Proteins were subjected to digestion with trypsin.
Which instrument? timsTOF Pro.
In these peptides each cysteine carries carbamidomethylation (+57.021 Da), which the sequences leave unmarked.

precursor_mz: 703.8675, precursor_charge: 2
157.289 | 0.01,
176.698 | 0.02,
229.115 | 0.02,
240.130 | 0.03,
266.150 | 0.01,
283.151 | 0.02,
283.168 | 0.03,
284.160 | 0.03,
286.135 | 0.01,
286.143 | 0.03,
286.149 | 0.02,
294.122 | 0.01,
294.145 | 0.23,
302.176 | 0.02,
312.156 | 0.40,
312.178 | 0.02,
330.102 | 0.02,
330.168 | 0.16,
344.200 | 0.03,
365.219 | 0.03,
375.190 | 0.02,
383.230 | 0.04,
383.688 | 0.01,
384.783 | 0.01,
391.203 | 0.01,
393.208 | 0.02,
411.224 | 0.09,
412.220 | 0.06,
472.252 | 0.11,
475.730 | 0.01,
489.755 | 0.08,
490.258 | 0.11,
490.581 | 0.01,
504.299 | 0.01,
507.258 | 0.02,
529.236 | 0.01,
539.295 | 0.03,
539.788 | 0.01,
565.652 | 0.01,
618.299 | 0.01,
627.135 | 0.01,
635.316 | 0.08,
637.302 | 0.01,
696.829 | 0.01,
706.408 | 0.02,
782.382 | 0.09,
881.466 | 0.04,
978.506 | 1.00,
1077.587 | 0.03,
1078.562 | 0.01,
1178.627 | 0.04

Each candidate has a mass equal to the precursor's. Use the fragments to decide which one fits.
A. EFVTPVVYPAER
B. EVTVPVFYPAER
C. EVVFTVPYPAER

Choice B, EVTVPVFYPAER.

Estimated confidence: firm
Fragment ions: 229.115 (b2) | 286.149 (y2-H2O) | 302.176 (a3) | 312.156 (b3-H2O) | 330.168 (b3) | 344.200 (internal-PVF) | 411.224 (b4-H2O) | 472.252 (y4) | 489.755 (y8++) | 507.258 (internal-PVFY) | 539.295 (y9++) | 618.299 (y5-NH3) | 635.316 (y5) | 782.382 (y6) | 881.466 (y7) | 978.506 (y8) | 1077.587 (y9) | 1178.627 (y10)